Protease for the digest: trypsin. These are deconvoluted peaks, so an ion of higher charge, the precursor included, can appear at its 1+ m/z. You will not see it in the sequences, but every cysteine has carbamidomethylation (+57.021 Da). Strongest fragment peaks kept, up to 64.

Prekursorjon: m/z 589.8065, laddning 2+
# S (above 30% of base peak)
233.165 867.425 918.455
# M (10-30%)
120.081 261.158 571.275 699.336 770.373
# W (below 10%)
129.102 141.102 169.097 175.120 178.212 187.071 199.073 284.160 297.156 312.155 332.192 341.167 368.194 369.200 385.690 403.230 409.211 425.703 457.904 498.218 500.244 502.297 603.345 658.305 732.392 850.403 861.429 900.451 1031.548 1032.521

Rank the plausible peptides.
FIGEETVAAGGK
Estimated confidence: confident, 99%

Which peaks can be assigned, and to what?
332.19 = y4; 403.23 = y5; 502.30 = y6; 603.35 = y7; 732.39 = y8; 861.43 = y9; 261.16 = b2; 918.46 = b9; 129.10 = y1-H2O; 900.45 = b9-H2O; 233.17 = a2; 187.07 = internal-GE; 120.08 = imm(F)

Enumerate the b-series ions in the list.
b2 and b9.